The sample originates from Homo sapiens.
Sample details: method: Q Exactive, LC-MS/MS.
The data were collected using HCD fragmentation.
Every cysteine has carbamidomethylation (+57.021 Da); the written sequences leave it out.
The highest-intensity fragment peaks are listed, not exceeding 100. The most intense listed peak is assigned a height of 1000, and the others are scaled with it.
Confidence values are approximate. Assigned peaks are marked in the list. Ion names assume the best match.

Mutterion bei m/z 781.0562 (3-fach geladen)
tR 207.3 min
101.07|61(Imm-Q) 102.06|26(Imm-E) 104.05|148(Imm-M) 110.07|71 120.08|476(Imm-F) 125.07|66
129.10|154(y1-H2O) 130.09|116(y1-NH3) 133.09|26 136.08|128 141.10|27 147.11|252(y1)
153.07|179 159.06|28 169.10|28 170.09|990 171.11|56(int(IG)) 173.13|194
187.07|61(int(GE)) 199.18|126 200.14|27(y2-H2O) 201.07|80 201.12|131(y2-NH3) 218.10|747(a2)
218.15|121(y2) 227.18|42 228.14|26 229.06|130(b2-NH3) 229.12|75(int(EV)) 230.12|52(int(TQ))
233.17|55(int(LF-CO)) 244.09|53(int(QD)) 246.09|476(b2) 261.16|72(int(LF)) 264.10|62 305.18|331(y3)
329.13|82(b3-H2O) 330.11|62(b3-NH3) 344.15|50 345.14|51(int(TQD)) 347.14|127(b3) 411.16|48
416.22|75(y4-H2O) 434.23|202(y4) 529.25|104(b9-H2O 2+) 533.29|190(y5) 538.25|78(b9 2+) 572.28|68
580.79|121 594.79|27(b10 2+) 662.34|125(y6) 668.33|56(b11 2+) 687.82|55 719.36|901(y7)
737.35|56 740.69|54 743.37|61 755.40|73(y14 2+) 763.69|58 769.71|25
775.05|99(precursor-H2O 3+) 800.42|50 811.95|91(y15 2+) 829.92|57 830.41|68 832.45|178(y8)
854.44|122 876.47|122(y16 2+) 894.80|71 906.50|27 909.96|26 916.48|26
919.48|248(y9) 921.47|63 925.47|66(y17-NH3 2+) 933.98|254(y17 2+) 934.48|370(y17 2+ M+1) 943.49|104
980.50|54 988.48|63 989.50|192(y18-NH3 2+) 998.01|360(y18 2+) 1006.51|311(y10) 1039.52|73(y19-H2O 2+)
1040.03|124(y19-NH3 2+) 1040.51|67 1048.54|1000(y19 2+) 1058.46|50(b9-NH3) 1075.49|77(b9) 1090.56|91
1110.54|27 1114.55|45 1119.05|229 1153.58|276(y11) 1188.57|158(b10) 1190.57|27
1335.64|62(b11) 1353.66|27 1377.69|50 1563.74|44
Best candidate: NMTQDELRSLFSSIGEVESAK (0.99)
PTMs: none | Elemental formula: C98H161N27O37S | Theoretical neutral mass: 2340.1267 Da | Precursor mass error: +8.5 ppm | Bond coverage: 18 of 20 | Protein's organism: Homo sapiens | Neutral mass: 2340.147 Da | Residues whose order the peaks leave open: N1-M2, R8-S9